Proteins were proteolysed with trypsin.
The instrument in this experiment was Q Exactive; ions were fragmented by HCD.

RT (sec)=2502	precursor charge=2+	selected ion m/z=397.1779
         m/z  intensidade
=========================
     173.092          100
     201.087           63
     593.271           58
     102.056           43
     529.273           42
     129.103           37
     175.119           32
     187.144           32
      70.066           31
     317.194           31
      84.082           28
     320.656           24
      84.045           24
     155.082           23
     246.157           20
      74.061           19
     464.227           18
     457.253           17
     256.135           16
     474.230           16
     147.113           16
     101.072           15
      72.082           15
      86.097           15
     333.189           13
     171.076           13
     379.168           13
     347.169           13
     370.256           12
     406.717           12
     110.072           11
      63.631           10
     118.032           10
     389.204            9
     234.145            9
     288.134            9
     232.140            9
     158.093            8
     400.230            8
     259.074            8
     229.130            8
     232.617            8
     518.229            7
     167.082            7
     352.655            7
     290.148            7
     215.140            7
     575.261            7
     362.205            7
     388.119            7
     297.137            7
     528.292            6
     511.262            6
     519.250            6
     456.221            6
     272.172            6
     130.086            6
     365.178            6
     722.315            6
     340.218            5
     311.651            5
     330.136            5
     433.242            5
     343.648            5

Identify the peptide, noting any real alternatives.
1. AEEM[+15.9949]AAR, probability 0.90

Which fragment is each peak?
m/z 175.12: y1
m/z 246.16: y2
m/z 317.19: y3
m/z 464.23: y4
m/z 232.62: y4++
m/z 593.27: y5
m/z 297.14: y5++
m/z 722.32: y6
m/z 201.09: b2
m/z 158.09: y1-NH3
m/z 229.13: y2-NH3
m/z 400.23: y4-CH4SO
m/z 529.27: y5-CH4SO
m/z 575.26: y5-H2O
m/z 288.13: y5-H2O++
m/z 352.66: y6-H2O++
m/z 173.09: a2
m/z 365.18: prec-CH4SO++
m/z 84.05: immonium E-H2O
m/z 102.06: immonium E

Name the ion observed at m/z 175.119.
m/z 175.119 = y1; the last residue (R), charge 1+.

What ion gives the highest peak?
For m/z 173.092, the assignment is a2: the first 2 residues (AE), charge 1+, minus CO.

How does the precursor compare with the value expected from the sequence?
Referenced to the computed m/z of 397.1791, the error is -3.0 ppm.